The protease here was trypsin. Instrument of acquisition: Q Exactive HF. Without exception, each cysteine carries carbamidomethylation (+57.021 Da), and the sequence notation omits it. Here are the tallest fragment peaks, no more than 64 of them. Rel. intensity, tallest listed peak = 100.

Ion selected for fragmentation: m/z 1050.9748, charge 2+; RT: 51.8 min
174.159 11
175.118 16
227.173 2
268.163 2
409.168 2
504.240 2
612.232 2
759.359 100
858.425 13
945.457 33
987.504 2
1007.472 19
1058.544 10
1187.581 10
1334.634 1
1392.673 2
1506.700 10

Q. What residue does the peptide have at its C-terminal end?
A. Arginine, R.

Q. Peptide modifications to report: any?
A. Modifications to report: none.

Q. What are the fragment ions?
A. 175.118 is y1 | 504.240 is y4 | 759.359 is y7 | 858.425 is y8 | 945.457 is y9 | 1058.544 is y10 | 1187.581 is y11 | 1506.700 is y14 | 409.168 is b4

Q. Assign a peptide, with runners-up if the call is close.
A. SGYTGEDGFEISVPSAEAER
Assignment confidence: high

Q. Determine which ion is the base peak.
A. The peak at m/z 759.359 comes from y7, that is, the last 7 residues (PSAEAER), charge 1+.

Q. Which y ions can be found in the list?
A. y1, y4, y7, y8, y9, y10, y11 and y14.

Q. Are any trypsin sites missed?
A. Zero missed sites.